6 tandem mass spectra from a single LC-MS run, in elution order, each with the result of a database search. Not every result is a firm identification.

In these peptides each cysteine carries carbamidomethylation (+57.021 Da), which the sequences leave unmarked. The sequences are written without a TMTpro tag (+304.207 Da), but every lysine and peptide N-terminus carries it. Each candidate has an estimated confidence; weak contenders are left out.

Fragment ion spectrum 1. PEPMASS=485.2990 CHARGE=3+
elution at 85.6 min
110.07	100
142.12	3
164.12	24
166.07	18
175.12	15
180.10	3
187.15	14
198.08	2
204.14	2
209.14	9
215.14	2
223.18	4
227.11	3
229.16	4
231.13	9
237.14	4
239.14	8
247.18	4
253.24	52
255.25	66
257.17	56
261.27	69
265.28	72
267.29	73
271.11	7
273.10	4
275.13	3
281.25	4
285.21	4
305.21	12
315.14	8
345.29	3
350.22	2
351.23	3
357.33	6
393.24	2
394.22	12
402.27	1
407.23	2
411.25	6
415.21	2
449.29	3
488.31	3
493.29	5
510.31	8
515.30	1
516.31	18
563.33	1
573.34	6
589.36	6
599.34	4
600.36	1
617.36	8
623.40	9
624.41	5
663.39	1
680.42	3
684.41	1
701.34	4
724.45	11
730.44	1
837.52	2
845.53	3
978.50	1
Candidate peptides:
1) PNTLTLVHVR (99%)
Observed mass: 1452.875 Da
Assignments:
110.07 Imm-H
175.12 y1
305.21 whole tag
394.22 y3-17
402.27 b1
411.25 y3
488.31 a2
493.29 y4-17
510.31 y4
516.31 b2
589.36 a3
599.34 b3-18
617.36 b3
623.40 y5
724.45 y6
730.44 b4

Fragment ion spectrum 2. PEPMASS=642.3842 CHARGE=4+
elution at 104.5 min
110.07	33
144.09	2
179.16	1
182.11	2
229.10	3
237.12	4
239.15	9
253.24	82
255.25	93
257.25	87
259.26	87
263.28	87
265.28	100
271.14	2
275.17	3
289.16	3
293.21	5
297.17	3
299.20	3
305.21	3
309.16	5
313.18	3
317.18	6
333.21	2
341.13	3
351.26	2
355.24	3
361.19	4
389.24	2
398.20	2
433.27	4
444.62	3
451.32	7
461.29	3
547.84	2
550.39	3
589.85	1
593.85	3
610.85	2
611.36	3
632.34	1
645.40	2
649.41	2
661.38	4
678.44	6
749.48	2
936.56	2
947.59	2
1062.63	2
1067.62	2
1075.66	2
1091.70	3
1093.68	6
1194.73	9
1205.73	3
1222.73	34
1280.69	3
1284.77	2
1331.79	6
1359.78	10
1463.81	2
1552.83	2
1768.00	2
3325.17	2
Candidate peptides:
1) QLDKEHLFPTAQVK (90%)
Observed mass: 2565.508 Da
Assignments:
110.07 Imm-H
305.21 whole tag
433.27 b1
451.32 y1
550.39 y2
661.38 b3
678.44 y3
749.48 y4
947.59 y6
1067.62 y13^2
1075.66 b4-18
1093.68 b4
1194.73 a5
1222.73 b5
1331.79 a6
1359.78 b6

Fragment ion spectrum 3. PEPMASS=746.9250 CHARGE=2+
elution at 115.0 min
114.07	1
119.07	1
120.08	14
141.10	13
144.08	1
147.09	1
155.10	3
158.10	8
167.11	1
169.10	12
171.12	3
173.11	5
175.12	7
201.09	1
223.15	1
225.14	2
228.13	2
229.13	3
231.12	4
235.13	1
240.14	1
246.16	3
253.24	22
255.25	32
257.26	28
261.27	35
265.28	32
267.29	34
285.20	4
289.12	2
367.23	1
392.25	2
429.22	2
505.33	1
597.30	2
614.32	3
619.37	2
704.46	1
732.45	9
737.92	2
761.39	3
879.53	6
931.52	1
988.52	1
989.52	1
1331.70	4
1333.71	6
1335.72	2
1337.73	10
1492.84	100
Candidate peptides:
1) SLGGLFPAAEAR (95%)
Observed mass: 1491.835 Da
Assignments:
120.08 Imm-F
158.10 y1-17
175.12 y1
229.13 y2-17
246.16 y2
392.25 b1
505.33 b2
597.30 y6-17
614.32 y6
619.37 b4
704.46 a5
732.45 b5
737.92 parent-18^2
761.39 y7
879.53 b6
988.52 y10
989.52 y10 M+1
1492.84 parent

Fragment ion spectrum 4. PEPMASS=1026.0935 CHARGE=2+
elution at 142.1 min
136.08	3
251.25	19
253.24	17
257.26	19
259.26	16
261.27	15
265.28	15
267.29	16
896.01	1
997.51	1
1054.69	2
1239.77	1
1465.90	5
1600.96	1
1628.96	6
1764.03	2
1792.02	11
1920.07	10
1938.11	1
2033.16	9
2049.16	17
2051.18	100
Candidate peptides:
1) FGIKPSINYYQL (90%)
Observed mass: 2050.172 Da
Assignments:
136.08 Imm-Y
997.51 y8
1054.69 b4
1465.90 b8
1600.96 a9
1628.96 b9
1764.03 a10
1792.02 b10
1920.07 b11
2051.18 parent

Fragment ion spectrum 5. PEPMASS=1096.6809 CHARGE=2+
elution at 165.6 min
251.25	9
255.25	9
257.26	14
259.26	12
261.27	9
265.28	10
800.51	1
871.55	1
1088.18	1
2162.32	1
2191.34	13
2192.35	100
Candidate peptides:
1) SPLVVASSLGLVSLGGK (60%)
Observed mass: 2191.347 Da
Assignments:
800.51 b5
871.55 b6
1088.18 parent-17^2
2192.35 parent

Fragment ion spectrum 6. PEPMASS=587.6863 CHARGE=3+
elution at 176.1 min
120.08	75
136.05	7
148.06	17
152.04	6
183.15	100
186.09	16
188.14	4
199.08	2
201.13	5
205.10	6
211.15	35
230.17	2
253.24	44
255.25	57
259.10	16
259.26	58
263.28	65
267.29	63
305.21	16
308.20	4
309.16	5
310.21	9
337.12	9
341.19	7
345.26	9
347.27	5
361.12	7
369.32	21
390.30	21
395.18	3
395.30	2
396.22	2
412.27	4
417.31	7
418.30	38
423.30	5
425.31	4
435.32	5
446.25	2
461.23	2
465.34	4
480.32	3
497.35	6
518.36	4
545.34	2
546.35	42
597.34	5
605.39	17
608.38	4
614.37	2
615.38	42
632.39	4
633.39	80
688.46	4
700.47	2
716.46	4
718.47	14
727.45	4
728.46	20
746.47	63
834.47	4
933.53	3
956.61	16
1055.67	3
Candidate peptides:
1) IQSIPLVIGQFLE (99%)
Observed mass: 1760.037 Da
Assignments:
120.08 Imm-F
148.06 y1
305.21 whole tag
310.21 int PLV
390.30 a1
418.30 b1
423.30 int IPLV
518.36 a2
546.35 b2
605.39 a3
608.38 int PLVIGQ
615.38 b3-18
633.39 b3
718.47 a4
728.46 b4-18
746.47 b4
956.61 b6
1055.67 b7

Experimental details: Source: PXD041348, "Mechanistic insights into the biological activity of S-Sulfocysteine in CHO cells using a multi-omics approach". Organism(s): Cricetulus griseus. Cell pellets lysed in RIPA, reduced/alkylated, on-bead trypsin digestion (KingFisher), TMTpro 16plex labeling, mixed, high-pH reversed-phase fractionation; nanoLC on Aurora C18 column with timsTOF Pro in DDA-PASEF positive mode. Sample conditions: run type: fraction series; strain: CHO-K1 GS; material: cells; extract: tryptic peptides, high pH reversed-phase fraction; fraction: fraction 4. Protease: trypsin. Run on timsTOF Pro.